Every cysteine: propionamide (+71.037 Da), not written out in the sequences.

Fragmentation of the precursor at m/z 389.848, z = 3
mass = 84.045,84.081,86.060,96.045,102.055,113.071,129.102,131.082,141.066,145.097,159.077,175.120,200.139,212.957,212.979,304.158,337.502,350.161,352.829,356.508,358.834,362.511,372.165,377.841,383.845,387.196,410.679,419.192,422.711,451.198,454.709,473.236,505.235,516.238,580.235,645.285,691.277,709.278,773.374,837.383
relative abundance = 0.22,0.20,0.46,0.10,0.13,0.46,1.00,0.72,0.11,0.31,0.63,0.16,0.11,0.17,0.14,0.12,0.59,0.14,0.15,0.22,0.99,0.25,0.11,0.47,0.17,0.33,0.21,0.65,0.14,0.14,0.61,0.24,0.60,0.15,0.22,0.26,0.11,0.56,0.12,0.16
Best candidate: GTTAKEEM(+15.99)ER
Assignment confidence: 0.99
PTMs: oxidation on M8 | Formula: C45H78N14O20S | Calculated mass: 1166.5238 Da | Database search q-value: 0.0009 | Measured neutral mass: 1166.522 Da | Residues the ladder does not order: G1-T2
Assigned peaks:
  84.045 immonium E-H2O
  84.081 immonium K-NH3
  102.055 immonium E
  131.082 a2
  141.066 b2-H2O
  159.077 b2
  175.120 y1
  200.139 internal-AK
  304.158 y2
  383.845 precursor-H2O³⁺
  387.196 y3-CH4SO
  410.679 y6-NH3²⁺
  419.192 y6²⁺
  422.711 y7-CH4SO²⁺
  451.198 y3
  454.709 y7²⁺
  473.236 y8-CH4SO²⁺
  505.235 y8²⁺
  516.238 y4-CH4SO
  580.235 y4
  645.285 y5-CH4SO
  691.277 y5-H2O
  709.278 y5
  773.374 y6-CH4SO
  837.383 y6

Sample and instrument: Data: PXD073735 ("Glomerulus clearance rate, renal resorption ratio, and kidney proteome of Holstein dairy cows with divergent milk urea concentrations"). The sample originates from Bos taurus. Recorded for this sample: strain: German Holstein; material: kidney cortex and medulla; medium: total mixed ration, 15% crude protein. The protease here was trypsin. Instrument | Q Exactive HF.